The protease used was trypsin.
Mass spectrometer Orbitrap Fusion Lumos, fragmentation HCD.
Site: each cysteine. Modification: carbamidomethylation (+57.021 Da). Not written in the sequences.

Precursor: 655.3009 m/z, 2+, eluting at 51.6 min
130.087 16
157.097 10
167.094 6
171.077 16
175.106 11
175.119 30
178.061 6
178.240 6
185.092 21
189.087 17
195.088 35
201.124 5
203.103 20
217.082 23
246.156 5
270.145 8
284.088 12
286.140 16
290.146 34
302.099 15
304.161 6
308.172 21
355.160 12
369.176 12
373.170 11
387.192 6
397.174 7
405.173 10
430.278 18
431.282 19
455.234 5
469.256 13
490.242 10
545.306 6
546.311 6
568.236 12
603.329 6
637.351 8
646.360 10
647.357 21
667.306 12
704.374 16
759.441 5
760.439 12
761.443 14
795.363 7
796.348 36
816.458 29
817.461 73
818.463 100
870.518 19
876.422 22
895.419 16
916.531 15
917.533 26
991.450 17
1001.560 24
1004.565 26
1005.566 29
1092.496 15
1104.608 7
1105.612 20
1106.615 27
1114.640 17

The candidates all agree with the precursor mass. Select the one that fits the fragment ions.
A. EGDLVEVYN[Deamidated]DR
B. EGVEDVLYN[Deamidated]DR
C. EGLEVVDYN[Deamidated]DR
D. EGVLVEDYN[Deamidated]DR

A - EGDLVEVYN[Deamidated]DR. Matched b and y fragment ions: 8 for A, 6 for B, 4 for C and 5 for D.

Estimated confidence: 0.99
Marked peaks: 796.348 is y(6), 290.146 is y(2), 175.119 is y(1), 895.419 is y(7), 302.099 is b(3), 568.236 is y(4), 284.088 is b(3)-H2O, 667.306 is y(5), 405.173 is y(3), 397.174 is b(4)-H2O